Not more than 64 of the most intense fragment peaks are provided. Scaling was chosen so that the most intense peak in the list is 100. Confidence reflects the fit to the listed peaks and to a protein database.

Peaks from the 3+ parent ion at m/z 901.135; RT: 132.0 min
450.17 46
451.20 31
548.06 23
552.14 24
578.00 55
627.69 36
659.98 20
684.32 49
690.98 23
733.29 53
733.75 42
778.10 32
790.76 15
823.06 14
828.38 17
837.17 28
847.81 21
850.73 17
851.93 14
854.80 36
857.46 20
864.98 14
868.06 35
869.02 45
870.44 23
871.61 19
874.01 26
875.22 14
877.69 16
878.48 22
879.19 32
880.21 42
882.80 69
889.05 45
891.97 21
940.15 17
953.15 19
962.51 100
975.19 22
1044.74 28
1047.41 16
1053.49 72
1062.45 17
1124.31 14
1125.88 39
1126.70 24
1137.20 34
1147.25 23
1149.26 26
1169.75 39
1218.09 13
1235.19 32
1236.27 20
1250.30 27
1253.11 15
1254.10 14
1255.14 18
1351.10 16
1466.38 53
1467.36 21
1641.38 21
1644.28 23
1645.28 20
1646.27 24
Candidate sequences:
* [+304.2071]-IEIYTSNELVNQNTSIQSSTR (99%)
PTMs: a TMTpro tag on the N-terminus
Chemical formula: C108[13C]7H190N30[15N]2O42
Calculated monoisotopic mass: 2700.3891 Da
Matched intensity: 43%
Backbone bonds with an ion: 12 of 20
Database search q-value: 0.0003
Order taken from the database: I1-I3, S6-V10, S19-R21
Peak annotations: y4+ at 450.17; y5+ at 578.00; y6+ at 690.98; y7+ at 778.10; y8+ at 879.19; y11+ at 1235.19; y16++ at 889.05; y17++ at 940.15; b3+ at 659.98; b4+ at 823.06; b10+ at 1466.38; b10++ at 733.75; b11++ at 790.76; b12++ at 854.80; b14++ at 962.51; b16++ at 1062.45; b18++ at 1169.75; y9-H2O+ at 975.19; y10-H2O++ at 552.14; b16-H2O++ at 1053.49; b20-H2O++ at 1255.14; y11+ M+1 at 1236.27; b10+ M+1 at 1467.36

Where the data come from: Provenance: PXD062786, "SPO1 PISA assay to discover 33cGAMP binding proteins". Sample origin: Bacillus phage SPO1. Conditions of this sample: material: phage-infected cell lysate; extract: soluble protein after heat treatment (PISA); multiplexed conditions: buffer control, 3′3′-cGAMP 200 µM, 3′3′-cGG 200 µM; heat gradient 48–58 °C. Cleavage enzyme: trypsin. The spectra come from Orbitrap Eclipse, and fragmentation was by CID. The fragment scans are low resolution (about ±0.5 m/z).